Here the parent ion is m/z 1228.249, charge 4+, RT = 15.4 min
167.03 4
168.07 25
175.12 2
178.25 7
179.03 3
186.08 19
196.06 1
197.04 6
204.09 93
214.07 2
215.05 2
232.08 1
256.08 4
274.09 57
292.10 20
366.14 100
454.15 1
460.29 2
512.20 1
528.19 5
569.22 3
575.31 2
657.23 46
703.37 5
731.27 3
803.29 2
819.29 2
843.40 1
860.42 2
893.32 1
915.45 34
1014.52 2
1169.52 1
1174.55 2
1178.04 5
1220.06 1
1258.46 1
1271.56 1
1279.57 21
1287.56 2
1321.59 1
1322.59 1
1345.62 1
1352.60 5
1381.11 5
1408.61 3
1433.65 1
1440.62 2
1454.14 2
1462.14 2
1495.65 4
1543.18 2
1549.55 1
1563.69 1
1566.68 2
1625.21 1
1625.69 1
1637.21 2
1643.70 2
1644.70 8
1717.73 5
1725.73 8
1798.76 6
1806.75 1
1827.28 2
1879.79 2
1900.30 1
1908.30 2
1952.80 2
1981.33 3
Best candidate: GLTFQQN(HexNAc5Hex5Fuc1NeuAc2)ASSM(ox)C(cam)VPDQDTAIR picked at isotope +1
Match probability: 90%
PTMs: an N-glycan of composition HexNAc5Hex5Fuc1NeuAc2 on N7, oxidation on M11 and carbamidomethylation on C12
Theoretical neutral mass: 4907.9728 Da
Share of listed intensity explained: 82%
Backbone bonds with an ion: 11 of 20
Precursor neutral mass: 4908.967 Da (M+1 peak)
Order not fixed by the main ion series: G1-N7, P14-D15, T18-I20
Interpreted peaks: 366.14 is ox HexHexNAc, 204.09 is ox HexNAc, 274.09 is ox NeuAc-H2O, 657.23 is ox HexHexNAcNeuAc, 915.45 is y_8, 168.07 is ox HexNAc-2H2O, 1279.57 is Y1^2, 292.10 is ox NeuAc, 186.08 is ox HexNAc-H2O, 1352.60 is Y1+Fuc^2, 1381.11 is Y2^2, 528.19 is ox Hex2HexNAc, 703.37 is y_6, 1178.04 is Y0^2, 1495.65 is y_13, 1408.61 is y_12, 1014.52 is y_9, 460.29 is y_4, 175.12 is y_1, 575.31 is y_5, 1543.18 is Y4^2, 1174.55 is y_10, 1440.62 is b_13, 1462.14 is Y3^2, 860.42 is b_8, 1454.14 is Y2+Fuc^2, 1566.68 is y_14, 1322.59 is y_11 M+1, 1321.59 is y_11, 512.20 is ox HexHexNAcFuc, 843.40 is b_8-17

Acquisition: Sample species: Homo sapiens. For digestion, trypsin was used. Fragmentation: HCD; instrument: Orbitrap Fusion Lumos.